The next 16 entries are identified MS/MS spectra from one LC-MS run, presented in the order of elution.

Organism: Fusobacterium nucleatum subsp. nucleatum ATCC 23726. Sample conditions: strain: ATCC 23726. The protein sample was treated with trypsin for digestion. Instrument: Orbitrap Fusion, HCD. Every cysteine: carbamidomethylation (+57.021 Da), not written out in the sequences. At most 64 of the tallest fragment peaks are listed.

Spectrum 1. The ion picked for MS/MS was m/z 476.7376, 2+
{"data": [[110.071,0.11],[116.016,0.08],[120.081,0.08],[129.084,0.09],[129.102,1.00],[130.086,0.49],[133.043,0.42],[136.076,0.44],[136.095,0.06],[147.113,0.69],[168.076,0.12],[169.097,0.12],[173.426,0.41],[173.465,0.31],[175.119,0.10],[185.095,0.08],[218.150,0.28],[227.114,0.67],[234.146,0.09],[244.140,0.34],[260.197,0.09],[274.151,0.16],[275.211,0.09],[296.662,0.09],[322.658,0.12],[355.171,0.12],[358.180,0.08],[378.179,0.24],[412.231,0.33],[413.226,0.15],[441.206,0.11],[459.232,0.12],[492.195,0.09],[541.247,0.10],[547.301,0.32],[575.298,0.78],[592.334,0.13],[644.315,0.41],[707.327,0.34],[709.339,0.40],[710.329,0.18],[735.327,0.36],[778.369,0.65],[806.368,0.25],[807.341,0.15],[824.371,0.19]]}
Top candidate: SRPAYCAK 99%
Protein: Glutaconyl-CoA decarboxylase subunit alpha (gcdA, D5RC23)
Protein positions: 525-532
Peak identities: 129.102 y1-H2O | 130.086 y1-NH3 | 133.043 imm. C(cam) | 136.076 imm. Y | 147.113 y1 | 169.097 internal-PA | 218.150 y2 | 227.114 b2-NH3 | 244.140 b2 | 355.171 y6 2+ | 378.179 y3 | 412.231 b4 | 492.195 internal-PAYC | 541.247 y4 | 547.301 a5 | 575.298 b5 | 707.327 a6 | 709.339 y6 | 735.327 b6 | 778.369 a7 | 806.368 b7

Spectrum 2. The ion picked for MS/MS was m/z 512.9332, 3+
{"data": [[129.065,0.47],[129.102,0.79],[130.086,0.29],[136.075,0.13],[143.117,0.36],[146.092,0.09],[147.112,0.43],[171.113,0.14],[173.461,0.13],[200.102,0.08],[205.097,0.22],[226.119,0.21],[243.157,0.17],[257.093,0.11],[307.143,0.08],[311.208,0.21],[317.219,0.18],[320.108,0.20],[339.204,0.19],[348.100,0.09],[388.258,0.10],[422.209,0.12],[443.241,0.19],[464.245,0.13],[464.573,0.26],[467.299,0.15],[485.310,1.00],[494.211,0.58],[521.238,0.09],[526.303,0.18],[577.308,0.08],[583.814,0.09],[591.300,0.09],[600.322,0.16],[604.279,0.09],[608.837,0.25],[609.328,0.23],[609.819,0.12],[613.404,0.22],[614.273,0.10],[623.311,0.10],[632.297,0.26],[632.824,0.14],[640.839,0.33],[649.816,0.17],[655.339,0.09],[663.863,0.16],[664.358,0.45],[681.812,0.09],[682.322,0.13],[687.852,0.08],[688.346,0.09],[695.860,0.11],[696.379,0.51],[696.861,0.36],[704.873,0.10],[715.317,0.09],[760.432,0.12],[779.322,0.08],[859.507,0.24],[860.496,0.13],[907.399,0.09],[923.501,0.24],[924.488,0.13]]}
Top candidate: GAQNDKYM(+15.99)KPAGIK 99%
Protein: N-acetylglucosamine-6-phosphate deacetylase (nagA, D5RCG4)
Protein positions: 143-156
Peak identities: 129.065 b2 | 129.102 y1-H2O | 130.086 y1-NH3 | 136.075 imm. Y | 147.112 y1 | 226.119 internal-PAG | 243.157 y5 2+ | 317.219 y3 | 339.204 internal-PAGI | 388.258 y4 | 485.310 y5 | 521.238 internal-NDKY | 526.303 y9 2+ | 583.814 y10 2+ | 608.837 y11-CH4SO 2+ | 613.404 y6 | 640.839 y11 2+ | 695.860 y12-H2O 2+ | 704.873 y12 2+ | 760.432 y7 | 859.507 y8-CH4SO | 923.501 y8

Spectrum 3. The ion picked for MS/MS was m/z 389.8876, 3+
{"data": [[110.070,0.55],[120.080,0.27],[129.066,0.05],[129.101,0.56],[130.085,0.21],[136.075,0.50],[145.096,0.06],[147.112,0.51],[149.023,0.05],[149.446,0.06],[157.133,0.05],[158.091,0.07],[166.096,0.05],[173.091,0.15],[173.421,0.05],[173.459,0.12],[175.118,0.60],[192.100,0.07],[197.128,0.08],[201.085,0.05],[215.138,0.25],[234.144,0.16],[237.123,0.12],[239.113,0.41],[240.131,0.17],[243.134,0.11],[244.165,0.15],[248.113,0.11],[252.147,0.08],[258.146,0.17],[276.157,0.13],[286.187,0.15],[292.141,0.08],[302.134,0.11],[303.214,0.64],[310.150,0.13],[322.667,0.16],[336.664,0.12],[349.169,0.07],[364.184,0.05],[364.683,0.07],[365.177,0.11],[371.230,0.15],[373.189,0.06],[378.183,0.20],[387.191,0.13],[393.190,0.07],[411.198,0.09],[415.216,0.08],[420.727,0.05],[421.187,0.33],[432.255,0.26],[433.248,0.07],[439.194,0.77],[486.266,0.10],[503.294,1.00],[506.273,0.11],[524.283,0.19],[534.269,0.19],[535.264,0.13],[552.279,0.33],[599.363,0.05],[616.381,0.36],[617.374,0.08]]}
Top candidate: HTAEIIAEKR 99%
Protein: Putative iron-sulfur cluster-binding protein (HMPREF0397_1653, D5REL8)
Protein positions: 707-716
Peak identities: 110.070 imm. H | 145.096 internal-TA-CO | 158.091 y1-NH3 | 173.091 internal-TA | 175.118 y1 | 201.085 internal-AE | 215.138 internal-EI-CO | 239.113 b2 | 243.134 internal-EI | 252.147 y4 2+ | 258.146 internal-EK | 286.187 y2-NH3 | 292.141 b3-H2O | 302.134 internal-TAE | 303.214 y2 | 310.150 b3 | 411.198 a4 | 415.216 internal-TAEI | 421.187 b4-H2O | 432.255 y3 | 439.194 b4 | 486.266 y4-NH3 | 503.294 y4 | 524.283 a5 | 534.269 b5-H2O | 552.279 b5 | 616.381 y5

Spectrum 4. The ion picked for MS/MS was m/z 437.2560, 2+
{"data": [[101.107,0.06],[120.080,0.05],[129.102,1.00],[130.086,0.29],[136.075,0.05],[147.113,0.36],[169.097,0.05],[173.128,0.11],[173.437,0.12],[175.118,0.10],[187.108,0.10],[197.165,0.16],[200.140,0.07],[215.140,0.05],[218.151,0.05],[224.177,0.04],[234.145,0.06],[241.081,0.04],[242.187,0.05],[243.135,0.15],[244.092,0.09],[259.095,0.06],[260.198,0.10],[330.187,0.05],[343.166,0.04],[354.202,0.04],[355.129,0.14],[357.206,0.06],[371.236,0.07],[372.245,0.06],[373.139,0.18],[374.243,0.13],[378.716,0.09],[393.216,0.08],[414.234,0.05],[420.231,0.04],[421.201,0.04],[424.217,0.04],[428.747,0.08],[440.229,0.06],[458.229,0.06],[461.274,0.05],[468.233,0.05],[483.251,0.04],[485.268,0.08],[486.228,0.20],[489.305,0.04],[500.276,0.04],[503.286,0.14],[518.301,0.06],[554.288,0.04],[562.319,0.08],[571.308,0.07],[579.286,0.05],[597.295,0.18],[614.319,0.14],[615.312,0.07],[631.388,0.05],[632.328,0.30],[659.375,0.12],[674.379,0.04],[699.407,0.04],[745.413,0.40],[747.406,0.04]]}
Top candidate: KLEENIK 99%
Protein: ROK family protein (xylR, D5RDU4)
Protein positions: 214-220
Peak identities: 101.107 a1 | 129.102 y1-H2O | 130.086 y1-NH3 | 147.113 y1 | 224.177 b2-H2O | 242.187 b2 | 260.198 y2 | 354.202 b3-NH3 | 355.129 internal-EEN-H2O | 371.236 b3 | 373.139 internal-EEN | 374.243 y3 | 428.747 p-NH3 2+ | 483.251 b4-NH3 | 485.268 y4-H2O | 500.276 b4 | 503.286 y4 | 597.295 b5-NH3 | 614.319 b5 | 632.328 y5 | 745.413 y6

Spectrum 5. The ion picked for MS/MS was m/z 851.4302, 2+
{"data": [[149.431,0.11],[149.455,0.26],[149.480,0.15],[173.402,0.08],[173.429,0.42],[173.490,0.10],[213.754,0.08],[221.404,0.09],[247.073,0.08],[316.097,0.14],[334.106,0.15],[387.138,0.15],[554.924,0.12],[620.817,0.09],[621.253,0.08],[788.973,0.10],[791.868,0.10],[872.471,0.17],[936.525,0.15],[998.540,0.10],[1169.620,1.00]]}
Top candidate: MDSAKPAEPLKETER 90%
Protein: Cell division protein FtsZ (ftsZ, D5RBA6)
Protein positions: 327-341
Peak identities: 247.073 b2 | 316.097 b3-H2O | 334.106 b3 | 387.138 b4-H2O | 872.471 y7 | 1169.620 y10

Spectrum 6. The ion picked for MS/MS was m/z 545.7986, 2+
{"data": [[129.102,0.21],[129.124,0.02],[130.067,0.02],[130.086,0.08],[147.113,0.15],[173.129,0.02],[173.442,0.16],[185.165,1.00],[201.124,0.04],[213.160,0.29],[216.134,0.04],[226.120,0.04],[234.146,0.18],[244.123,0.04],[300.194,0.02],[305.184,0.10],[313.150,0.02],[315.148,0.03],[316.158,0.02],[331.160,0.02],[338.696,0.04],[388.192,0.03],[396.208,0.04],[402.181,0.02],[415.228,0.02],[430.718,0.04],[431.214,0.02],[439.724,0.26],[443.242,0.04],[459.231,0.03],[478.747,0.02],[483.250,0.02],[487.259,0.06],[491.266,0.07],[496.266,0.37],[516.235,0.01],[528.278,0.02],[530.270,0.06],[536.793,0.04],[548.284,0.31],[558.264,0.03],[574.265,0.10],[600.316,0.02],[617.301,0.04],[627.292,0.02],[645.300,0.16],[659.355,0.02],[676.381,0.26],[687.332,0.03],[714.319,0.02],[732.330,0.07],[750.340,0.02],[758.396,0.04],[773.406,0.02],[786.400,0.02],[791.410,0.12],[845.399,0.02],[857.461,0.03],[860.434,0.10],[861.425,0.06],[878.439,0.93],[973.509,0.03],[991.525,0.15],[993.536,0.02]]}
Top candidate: VLSDKGWASK 99%
Protein: Elongation factor Tu (tuf, Q8R603)
Protein positions: 35-44
Peak identities: 129.102 y1-H2O | 130.086 y1-NH3 | 147.113 y1 | 173.129 internal-LS-CO | 185.165 a2 | 201.124 internal-LS | 213.160 b2 | 216.134 y2-H2O | 234.146 y2 | 300.194 b3 | 305.184 y3 | 313.150 internal-SDK-H2O | 315.148 internal-GWA | 331.160 internal-SDK | 338.696 y6 2+ | 396.208 y7 2+ | 402.181 internal-GWAS | 430.718 y8-H2O 2+ | 431.214 y8-NH3 2+ | 439.724 y8 2+ | 443.242 internal-KGWA | 487.259 y9-H2O 2+ | 491.266 y4 | 496.266 y9 2+ | 530.270 y5-H2O | 536.793 p-H2O 2+ | 548.284 y5 | 659.355 y6-NH3 | 676.381 y6 | 773.406 y7-H2O | 791.410 y7 | 857.461 b8 | 860.434 y8-H2O | 861.425 y8-NH3 | 878.439 y8 | 973.509 y9-H2O | 991.525 y9

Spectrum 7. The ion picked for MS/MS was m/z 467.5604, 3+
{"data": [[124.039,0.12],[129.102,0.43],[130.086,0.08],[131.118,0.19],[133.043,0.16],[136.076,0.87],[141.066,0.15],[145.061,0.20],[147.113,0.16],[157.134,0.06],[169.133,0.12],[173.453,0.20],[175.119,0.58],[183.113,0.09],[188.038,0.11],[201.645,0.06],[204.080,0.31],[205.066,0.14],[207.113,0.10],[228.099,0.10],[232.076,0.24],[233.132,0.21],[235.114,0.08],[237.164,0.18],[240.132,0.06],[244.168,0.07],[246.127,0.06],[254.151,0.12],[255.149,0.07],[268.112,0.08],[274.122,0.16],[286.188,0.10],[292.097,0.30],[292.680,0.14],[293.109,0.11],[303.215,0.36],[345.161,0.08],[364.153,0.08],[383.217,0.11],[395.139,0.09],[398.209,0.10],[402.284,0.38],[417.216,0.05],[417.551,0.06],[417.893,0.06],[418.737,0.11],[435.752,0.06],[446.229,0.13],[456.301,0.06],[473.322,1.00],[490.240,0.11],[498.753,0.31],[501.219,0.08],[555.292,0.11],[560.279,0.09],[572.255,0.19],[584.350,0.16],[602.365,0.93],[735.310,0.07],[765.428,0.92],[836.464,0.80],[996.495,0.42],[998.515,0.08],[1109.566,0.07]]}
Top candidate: SGM(+15.99)LCAYEAVKR 99%
Protein: L-erythro-3,5-diaminohexanoate dehydrogenase (kdd, Q8RHX3)
Protein positions: 197-208
Peak identities: 133.043 imm. C(cam) | 136.076 imm. Y | 145.061 b2 | 175.119 y1 | 201.645 y3 2+ | 204.080 internal-CA-CO | 205.066 internal-GM(+15.99) | 228.099 b3-CH4SO | 232.076 internal-CA | 237.164 y4 2+ | 246.127 internal-LC-CO | 274.122 internal-LC | 286.188 y2-NH3 | 292.097 b3 | 292.680 y5-H2O 2+ | 303.215 y2 | 345.161 internal-LCA | 364.153 internal-AYE | 383.217 y6 2+ | 395.139 internal-CAY | 402.284 y3 | 418.737 y7 2+ | 446.229 p-CH4SO 3+ | 456.301 y4-NH3 | 473.322 y4 | 490.240 y8-NH3 2+ | 498.753 y8 2+ | 555.292 y9 2+ | 572.255 b6-CH4SO | 584.350 y5-H2O | 602.365 y5 | 735.310 b7-CH4SO | 765.428 y6 | 836.464 y7 | 996.495 y8 | 1109.566 y9

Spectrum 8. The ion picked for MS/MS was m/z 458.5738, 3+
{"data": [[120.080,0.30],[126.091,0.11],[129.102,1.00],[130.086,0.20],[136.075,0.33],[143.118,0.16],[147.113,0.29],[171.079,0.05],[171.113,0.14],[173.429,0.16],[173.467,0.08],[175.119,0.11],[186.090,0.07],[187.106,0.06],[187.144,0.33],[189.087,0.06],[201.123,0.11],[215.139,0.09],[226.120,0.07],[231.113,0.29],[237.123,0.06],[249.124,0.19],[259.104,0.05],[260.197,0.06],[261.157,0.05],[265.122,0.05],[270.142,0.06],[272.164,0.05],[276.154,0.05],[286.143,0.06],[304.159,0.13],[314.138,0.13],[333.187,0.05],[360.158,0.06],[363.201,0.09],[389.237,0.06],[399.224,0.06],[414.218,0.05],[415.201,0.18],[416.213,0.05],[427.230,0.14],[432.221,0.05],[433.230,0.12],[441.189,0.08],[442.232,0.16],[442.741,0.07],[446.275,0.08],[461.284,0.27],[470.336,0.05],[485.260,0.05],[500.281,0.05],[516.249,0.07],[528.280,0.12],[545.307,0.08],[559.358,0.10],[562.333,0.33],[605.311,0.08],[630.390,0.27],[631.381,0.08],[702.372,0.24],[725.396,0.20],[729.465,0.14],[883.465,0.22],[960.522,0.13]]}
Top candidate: EFTLGTYTGTRK 90%
Protein: SH3b domain-containing protein (HMPREF0397_0745, D5RC10)
Protein positions: 351-362
Peak identities: 120.080 imm. F | 129.102 y1-H2O | 130.086 y1-NH3 | 136.075 imm. Y | 147.113 y1 | 249.124 a2 | 360.158 b3-H2O | 363.201 y6 2+ | 433.230 y8-H2O 2+ | 442.232 y8 2+ | 461.284 y4 | 545.307 y5-NH3 | 562.333 y5 | 725.396 y6 | 883.465 y8

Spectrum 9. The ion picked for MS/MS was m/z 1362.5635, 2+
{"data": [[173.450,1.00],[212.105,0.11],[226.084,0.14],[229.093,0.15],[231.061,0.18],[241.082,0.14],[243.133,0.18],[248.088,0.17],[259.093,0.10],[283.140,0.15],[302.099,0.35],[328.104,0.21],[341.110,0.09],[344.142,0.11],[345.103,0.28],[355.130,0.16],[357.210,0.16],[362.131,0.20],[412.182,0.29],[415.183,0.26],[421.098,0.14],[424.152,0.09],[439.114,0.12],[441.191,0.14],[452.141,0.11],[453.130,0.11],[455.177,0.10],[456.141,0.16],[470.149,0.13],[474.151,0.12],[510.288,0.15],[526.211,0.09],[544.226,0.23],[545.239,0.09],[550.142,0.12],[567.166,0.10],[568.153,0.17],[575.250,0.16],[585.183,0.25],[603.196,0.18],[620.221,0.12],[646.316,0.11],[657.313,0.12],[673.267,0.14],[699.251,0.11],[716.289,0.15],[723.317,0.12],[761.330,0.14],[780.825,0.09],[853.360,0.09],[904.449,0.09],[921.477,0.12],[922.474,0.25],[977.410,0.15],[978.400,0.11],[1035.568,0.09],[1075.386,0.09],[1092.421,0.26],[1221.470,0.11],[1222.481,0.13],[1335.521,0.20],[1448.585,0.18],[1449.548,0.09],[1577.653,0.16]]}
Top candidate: KEVSSDDTDDENLEIDDAIEENND 99%
Protein: Protein RecA (recA, D5RFS4)
Protein positions: 358-381
Peak identities: 231.061 y2-NH3 | 248.088 y2 | 302.099 internal-DDA | 345.103 y3-NH3 | 357.210 b3 | 362.131 y3 | 415.183 internal-IDDA | 474.151 y4-NH3 | 603.196 y5-NH3 | 620.221 y5 | 646.316 b6 | 716.289 b13-NH3 2+ | 761.330 b7 | 780.825 b14-NH3 2+ | 977.410 b9 | 1075.386 b10-NH3 | 1092.421 b10 | 1221.470 b11 | 1222.481 b11 isotope | 1335.521 b12 | 1448.585 b13 | 1577.653 b14

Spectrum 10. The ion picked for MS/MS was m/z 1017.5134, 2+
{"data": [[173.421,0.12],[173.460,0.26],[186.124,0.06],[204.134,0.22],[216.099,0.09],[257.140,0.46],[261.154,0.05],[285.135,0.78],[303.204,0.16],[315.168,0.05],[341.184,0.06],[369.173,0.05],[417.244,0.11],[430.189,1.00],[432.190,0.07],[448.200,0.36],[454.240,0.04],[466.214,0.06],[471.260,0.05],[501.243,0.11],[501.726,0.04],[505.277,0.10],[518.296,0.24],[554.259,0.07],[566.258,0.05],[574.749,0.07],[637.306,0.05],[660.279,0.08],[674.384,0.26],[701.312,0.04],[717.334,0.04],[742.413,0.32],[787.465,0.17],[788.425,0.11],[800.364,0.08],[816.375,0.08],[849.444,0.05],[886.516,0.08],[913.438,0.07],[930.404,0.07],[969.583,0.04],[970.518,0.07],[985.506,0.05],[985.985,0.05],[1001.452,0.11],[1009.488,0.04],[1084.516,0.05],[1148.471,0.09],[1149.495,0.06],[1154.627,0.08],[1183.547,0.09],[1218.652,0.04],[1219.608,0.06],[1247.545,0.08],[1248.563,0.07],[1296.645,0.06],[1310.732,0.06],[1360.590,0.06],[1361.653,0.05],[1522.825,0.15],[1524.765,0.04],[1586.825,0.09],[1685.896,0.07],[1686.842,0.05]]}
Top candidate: HFYPDGVNAM(+15.99)VIGVTNVGK 99%
Protein: Ribosome biogenesis GTPase YqeH (yqeH, D5RCM8)
Protein positions: 154-172
Peak identities: 186.124 y2-H2O | 204.134 y2 | 216.099 internal-TN | 257.140 a2 | 285.135 b2 | 303.204 y3 | 315.168 internal-VTN | 417.244 y4 | 430.189 b3-H2O | 432.190 internal-VNAM(+15.99) | 448.200 b3 | 518.296 y5 | 554.259 internal-PDGVNA | 574.749 b10 2+ | 660.279 b5 | 674.384 y7 | 787.465 y8 | 816.375 b7 | 930.404 b8 | 1001.452 b9 | 1148.471 b10 | 1218.652 y12 | 1247.545 b11 | 1296.645 b12-CH4SO | 1522.825 y16-CH4SO | 1586.825 y16 | 1685.896 y17-CH4SO

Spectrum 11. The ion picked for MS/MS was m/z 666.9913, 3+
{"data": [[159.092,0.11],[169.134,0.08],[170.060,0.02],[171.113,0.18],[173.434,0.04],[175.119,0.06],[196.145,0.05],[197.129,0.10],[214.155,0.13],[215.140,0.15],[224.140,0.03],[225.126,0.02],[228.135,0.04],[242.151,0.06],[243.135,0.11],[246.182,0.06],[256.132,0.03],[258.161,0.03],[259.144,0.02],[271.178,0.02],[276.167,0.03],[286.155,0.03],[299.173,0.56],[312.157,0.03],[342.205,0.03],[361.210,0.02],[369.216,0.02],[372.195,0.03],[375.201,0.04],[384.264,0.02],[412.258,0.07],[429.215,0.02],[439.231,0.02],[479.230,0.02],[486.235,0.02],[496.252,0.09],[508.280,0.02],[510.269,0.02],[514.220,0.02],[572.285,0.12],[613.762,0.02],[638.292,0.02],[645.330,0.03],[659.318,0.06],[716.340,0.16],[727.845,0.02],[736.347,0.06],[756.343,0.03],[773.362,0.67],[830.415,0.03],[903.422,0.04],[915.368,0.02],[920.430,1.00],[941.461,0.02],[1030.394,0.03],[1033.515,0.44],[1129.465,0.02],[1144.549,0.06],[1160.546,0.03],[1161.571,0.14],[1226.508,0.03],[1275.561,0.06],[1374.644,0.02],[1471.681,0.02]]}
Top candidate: EIVWPVDSDQGQHFDVK 99%
Protein: Elongation factor G (fusA, Q8R602)
Protein positions: 183-199
Peak identities: 159.092 imm. W | 215.140 a2 | 225.126 b2-H2O | 243.135 b2 | 246.182 y2 | 342.205 b3 | 361.210 y3 | 508.280 y4 | 510.269 b4-H2O | 638.292 y11 2+ | 645.330 y5 | 727.845 y13-NH3 2+ | 736.347 y13 2+ | 830.415 y7 | 941.461 y8-NH3 | 1160.546 y10 | 1275.561 y11 | 1374.644 y12 | 1471.681 y13
Likely also present: AVQIFGGYGYTR [z=2] - 171.113 b2 | 175.119 y1 | 276.167 y2 | 299.173 b3 | 412.258 b4 | 439.231 y3 | 496.252 y4 | 659.318 y5 | 716.340 y6 | 773.362 y7 | 920.430 y8 | 1033.515 y9 | 1161.571 y10

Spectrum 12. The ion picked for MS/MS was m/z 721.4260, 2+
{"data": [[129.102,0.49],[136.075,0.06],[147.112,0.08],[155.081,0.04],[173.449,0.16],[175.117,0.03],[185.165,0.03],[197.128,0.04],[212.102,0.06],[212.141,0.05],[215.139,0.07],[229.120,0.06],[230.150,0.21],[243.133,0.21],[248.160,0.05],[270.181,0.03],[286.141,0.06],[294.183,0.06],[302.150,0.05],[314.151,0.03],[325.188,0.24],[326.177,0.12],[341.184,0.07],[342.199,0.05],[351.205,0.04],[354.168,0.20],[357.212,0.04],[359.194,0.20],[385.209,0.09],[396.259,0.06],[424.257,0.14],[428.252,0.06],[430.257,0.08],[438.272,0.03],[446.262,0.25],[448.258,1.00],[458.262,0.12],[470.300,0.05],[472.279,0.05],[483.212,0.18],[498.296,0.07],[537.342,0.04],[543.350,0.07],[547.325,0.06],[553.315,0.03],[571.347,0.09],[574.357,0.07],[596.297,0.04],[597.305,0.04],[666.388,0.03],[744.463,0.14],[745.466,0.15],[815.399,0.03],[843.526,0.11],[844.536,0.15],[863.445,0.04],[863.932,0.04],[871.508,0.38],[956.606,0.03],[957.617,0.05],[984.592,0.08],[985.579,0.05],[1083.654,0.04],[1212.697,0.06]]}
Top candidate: TKEVIPNLVPGFK 99%
Protein: Efflux transporter, RND family, MFP subunit (HMPREF0397_1343, D5RDQ8)
Protein positions: 262-274
Peak identities: 129.102 y1-H2O | 147.112 y1 | 212.141 b2-H2O | 230.150 b2 | 294.183 y2 | 302.150 internal-PGF | 325.188 internal-IPN | 341.184 b3-H2O | 351.205 y3 | 357.212 internal-KEV | 359.194 b3 | 424.257 internal-VIPN | 438.272 internal-IPNL | 448.258 y4 | 458.262 b4 | 470.300 internal-KEVI | 543.350 a5 | 547.325 y5 | 571.347 b5 | 871.508 y8 | 984.592 y9 | 1083.654 y10 | 1212.697 y11

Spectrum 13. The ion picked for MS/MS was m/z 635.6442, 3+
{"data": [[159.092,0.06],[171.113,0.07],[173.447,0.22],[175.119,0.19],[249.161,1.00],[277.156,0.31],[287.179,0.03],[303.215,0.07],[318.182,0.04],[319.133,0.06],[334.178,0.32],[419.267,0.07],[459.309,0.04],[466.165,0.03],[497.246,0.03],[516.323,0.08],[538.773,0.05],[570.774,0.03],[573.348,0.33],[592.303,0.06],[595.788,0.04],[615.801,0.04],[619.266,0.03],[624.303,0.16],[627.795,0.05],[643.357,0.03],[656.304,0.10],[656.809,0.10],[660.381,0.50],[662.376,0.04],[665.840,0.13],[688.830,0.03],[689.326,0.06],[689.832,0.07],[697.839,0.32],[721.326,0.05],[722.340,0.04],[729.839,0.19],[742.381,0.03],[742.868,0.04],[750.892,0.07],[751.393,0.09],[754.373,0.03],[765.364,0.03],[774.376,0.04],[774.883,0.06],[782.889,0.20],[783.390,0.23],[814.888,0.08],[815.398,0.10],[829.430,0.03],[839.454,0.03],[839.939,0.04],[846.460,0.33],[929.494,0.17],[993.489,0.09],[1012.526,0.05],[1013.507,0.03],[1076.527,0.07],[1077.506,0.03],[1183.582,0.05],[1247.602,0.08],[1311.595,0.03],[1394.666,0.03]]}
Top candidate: YLGIFGNM(+15.99)M(+15.99)WSGGGVKR 99%
Protein: Metallo-beta-lactamase domain protein (fprA, D5RFV7)
Protein positions: 339-355
Peak identities: 159.092 imm. W | 171.113 internal-LG | 175.119 y1 | 249.161 a2 | 277.156 b2 | 287.179 y6 2+ | 303.215 y2 | 318.182 internal-GIF | 334.178 b3 | 459.309 y4 | 497.246 y9 2+ | 516.323 y5 | 538.773 y10-CH4SO 2+ | 570.774 y10 2+ | 573.348 y6 | 595.788 y11-CH4SO 2+ | 624.303 y12-CH4SO 2+ | 627.795 y11 2+ | 643.357 y7-NH3 | 656.304 y12 2+ | 656.809 y12 2+ isotope | 660.381 y7 | 697.839 y13-CH4SO 2+ | 721.326 y13-NH3 2+ | 729.839 y13 2+ | 782.889 y15-CH4SO 2+ | 783.390 y15-CH4SO 2+ isotope | 814.888 y15 2+ | 829.430 y8-NH3 | 846.460 y8 | 929.494 y9-CH4SO | 993.489 y9 | 1076.527 y10-CH4SO | 1247.602 y12-CH4SO | 1311.595 y12 | 1394.666 y13-CH4SO

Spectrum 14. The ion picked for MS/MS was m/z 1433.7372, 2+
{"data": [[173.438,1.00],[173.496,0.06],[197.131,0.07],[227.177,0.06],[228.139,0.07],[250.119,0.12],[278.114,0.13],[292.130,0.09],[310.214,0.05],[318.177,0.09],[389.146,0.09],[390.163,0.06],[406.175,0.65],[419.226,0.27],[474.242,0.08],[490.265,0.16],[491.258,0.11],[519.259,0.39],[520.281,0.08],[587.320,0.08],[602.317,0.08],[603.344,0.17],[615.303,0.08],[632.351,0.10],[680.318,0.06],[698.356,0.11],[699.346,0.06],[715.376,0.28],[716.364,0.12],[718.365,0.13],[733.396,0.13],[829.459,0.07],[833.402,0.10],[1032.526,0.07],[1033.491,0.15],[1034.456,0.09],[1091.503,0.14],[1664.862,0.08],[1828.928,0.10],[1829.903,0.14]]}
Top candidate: NYQLLTLKPM(+15.99)IFAANVAEDDLATGNK 90%
Protein: Ribosome-binding ATPase YchF (ychF, D5RB30)
Protein positions: 193-218
Peak identities: 227.177 internal-LL | 250.119 a2 | 278.114 b2 | 292.130 internal-YQ | 318.177 y3 | 389.146 b3-NH3 | 406.175 b3 | 419.226 y4 | 490.265 y5 | 519.259 b4 | 603.344 y6 | 632.351 b5 | 715.376 b6-H2O | 716.364 b6-NH3 | 718.365 y7 | 733.396 b6 | 829.459 b7-NH3 | 833.402 y8 | 1033.491 y10

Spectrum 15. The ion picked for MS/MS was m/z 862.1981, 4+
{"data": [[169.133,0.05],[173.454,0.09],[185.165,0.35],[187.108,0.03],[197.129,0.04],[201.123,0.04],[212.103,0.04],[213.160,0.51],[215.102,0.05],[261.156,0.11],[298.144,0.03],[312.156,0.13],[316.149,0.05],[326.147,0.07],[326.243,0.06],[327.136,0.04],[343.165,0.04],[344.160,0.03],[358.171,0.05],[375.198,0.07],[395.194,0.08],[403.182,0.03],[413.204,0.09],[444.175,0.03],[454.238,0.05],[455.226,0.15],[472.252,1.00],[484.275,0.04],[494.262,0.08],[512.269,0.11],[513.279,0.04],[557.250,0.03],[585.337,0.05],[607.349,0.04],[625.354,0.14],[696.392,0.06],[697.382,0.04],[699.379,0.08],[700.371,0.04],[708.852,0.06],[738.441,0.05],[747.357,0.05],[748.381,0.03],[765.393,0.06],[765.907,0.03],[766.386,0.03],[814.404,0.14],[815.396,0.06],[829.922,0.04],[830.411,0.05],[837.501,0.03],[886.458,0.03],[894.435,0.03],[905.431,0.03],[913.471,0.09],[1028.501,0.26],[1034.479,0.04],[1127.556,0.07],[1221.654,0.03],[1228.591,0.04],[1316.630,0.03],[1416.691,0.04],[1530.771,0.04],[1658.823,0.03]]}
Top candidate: IVLPVDTVIASEFKNDIEFSTVDVDNIPNNK 90%
Protein: Phosphoglycerate kinase (pgk, Q8RFN7)
Protein positions: 264-294
Peak identities: 169.133 internal-PV-CO | 185.165 a2 | 187.108 internal-VD-CO | 197.129 internal-PV | 201.123 internal-TV | 212.103 internal-PN | 213.160 b2 | 215.102 internal-VD | 261.156 y2 | 312.156 internal-PVD | 316.149 internal-VDT | 326.147 internal-PNN | 326.243 b3 | 358.171 y3-NH3 | 375.198 y3 | 403.182 internal-STVD | 413.204 internal-PVDT | 444.175 internal-DVDN | 454.238 y4-H2O | 455.226 y4-NH3 | 472.252 y4 | 512.269 internal-PVDTV | 585.337 y5 | 625.354 internal-PVDTVI | 699.379 y6 | 738.441 b7 | 814.404 y7 | 837.501 b8 | 913.471 y8 | 1028.501 y9

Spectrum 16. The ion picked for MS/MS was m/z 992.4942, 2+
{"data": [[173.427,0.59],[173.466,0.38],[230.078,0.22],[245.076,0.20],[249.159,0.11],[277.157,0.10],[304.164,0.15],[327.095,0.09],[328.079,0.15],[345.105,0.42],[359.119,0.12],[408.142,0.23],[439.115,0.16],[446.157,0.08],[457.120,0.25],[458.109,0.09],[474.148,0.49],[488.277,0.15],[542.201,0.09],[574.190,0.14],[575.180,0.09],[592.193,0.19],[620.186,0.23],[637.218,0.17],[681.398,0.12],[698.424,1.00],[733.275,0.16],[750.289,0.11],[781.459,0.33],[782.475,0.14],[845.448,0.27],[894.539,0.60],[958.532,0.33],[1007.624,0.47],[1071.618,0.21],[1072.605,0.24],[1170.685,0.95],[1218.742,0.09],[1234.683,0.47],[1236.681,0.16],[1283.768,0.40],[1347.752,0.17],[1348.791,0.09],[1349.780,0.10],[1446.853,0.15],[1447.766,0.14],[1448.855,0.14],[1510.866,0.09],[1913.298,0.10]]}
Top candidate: DNDEYIYILM(+15.99)PLALRE 99%
Protein: DNA polymerase III, beta subunit (dnaN, D5RFT5)
Protein positions: 366-381
Peak identities: 230.078 b2 | 245.076 internal-DE | 304.164 y2 | 327.095 b3-H2O | 328.079 b3-NH3 | 345.105 b3 | 359.119 internal-NDE | 408.142 internal-DEY | 457.120 b4-NH3 | 474.148 b4 | 488.277 y4 | 620.186 b5-NH3 | 637.218 b5 | 681.398 y6-NH3 | 698.424 y6 | 733.275 b6-NH3 | 750.289 b6 | 781.459 y7-CH4SO | 845.448 y7 | 894.539 y8-CH4SO | 958.532 y8 | 1007.624 y9-CH4SO | 1071.618 y9 | 1170.685 y10-CH4SO | 1234.683 y10 | 1283.768 y11-CH4SO | 1347.752 y11